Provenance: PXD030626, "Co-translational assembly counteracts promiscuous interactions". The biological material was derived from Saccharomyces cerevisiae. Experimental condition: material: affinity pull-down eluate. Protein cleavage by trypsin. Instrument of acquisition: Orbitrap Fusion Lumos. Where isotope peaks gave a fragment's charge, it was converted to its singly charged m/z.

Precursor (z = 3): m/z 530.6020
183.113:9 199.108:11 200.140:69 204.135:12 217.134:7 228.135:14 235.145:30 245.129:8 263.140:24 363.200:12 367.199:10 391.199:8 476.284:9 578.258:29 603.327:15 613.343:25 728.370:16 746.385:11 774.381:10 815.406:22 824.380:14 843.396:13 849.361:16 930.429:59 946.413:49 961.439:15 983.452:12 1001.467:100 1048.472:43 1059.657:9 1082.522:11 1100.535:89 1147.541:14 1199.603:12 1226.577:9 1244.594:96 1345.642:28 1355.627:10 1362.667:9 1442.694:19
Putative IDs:
1. NIYVVASDDHISTR 99%
Formula: C68H108N20O24; Monoisotopic mass: 1588.7845 Da; Explained intensity: 55%; Cleavages seen: 10 of 13; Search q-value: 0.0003; Protein: ARF guanine-nucleotide exchange factor 2 (GEA2, P39993); Taxon: Saccharomyces cerevisiae; Specificity: one end was not made by the enzyme; Residues the ladder does not order: N1-I2, S12-R14
Peak labels:
363.20  y3
476.28  y4
613.34  y5
728.37  y6
843.40  y7
930.43  y8
1001.47  y9
1100.54  y10
1199.60  y11
1362.67  y12
228.14  b2
391.20  b3
983.45  y9-18
1082.52  y10-18
1345.64  y12-17
200.14  a2
235.15  int. YV-28
263.14  int. YV